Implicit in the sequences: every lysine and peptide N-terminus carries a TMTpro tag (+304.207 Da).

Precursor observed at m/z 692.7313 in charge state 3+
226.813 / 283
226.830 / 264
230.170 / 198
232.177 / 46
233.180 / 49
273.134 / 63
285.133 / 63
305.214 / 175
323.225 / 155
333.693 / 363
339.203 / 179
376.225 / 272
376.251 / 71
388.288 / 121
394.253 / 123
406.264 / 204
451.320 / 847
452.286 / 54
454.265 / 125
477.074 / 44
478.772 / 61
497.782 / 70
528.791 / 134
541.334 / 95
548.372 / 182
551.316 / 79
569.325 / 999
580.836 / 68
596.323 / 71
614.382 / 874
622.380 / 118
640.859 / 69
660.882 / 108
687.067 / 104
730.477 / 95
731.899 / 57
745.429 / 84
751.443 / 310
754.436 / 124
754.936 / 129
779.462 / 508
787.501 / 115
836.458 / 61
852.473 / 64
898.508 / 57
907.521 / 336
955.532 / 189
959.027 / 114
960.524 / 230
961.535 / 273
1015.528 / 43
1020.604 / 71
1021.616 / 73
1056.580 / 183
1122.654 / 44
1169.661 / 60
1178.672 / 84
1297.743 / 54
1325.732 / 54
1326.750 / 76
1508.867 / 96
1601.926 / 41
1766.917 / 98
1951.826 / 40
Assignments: 451.320 y1; 614.382 y2; 751.443 y3; 376.225 y3^2; 898.508 y4; 955.532 y5; 1056.580 y6; 528.791 y6^2; 1169.661 y7; 754.436 y10^2; 406.264 b1; 569.325 b2; 779.462 b4; 907.521 b5; 1020.604 b6; 1178.672 b8; 1325.732 b9; 731.899 b10^2; 745.429 y10-H2O^2; 551.316 b2-H2O; 541.334 a2; 1297.743 a9; 285.133 internal FH; 339.203 internal PLQ; 452.286 internal PLQL; 305.214 whole tag; 754.936 y10^2 iso1; 1021.616 b6 iso1
Proposed sequence: TYPLQLTGFHYK, probability 99%
Mods: only the fixed ones; Monoisotopic mass: 2075.1701 Da; Error: +1.0 ppm; Backbone bonds with an ion: 10 of 11; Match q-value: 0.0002; Order not fixed by the main ion series: P3-L4

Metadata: enzyme=trypsin. Instrument for these spectra: Orbitrap Fusion Lumos.